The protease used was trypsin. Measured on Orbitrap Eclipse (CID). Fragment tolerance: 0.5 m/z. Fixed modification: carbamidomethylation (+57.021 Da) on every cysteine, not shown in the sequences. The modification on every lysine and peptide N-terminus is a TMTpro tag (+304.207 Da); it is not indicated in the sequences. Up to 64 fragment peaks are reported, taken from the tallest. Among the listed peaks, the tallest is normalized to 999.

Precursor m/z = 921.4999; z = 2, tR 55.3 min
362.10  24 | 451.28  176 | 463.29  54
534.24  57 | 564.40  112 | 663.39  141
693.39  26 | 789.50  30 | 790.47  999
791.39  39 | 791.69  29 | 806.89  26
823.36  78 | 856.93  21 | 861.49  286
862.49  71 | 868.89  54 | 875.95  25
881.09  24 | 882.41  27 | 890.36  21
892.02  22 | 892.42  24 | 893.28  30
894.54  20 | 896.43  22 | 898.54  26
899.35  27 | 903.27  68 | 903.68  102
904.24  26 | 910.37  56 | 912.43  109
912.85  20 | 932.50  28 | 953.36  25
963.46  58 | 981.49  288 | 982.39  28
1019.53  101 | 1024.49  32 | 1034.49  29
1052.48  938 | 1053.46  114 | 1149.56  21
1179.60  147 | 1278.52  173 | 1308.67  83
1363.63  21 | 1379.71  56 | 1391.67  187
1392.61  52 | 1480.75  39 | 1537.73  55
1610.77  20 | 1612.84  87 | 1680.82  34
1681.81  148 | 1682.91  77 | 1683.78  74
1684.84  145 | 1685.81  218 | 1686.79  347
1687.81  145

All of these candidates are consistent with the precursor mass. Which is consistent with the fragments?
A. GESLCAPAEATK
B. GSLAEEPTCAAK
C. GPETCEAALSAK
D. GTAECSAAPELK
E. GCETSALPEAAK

Answer: D

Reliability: 99%
Assignments: 362.10 = b1; 451.28 = y1; 463.29 = b2; 534.24 = b3; 564.40 = y2; 663.39 = b4; 693.39 = y3; 790.47 = y4; 791.39 = y4 iso1; 823.36 = b5; 861.49 = y5; 862.49 = y5 iso1; 882.41 = a6; 892.42 = b6-H2O; 910.37 = b6; 912.43 = precursor-H2O^2; 932.50 = y6; 963.46 = b7-H2O; 981.49 = b7; 982.39 = b7 iso1; 1019.53 = y7; 1024.49 = a8; 1034.49 = b8-H2O; 1052.48 = b8; 1053.46 = b8 iso1; 1149.56 = b9; 1179.60 = y8; 1278.52 = b10; 1308.67 = y9; 1363.63 = a11; 1379.71 = y10; 1391.67 = b11; 1392.61 = b11 iso1; 1480.75 = y11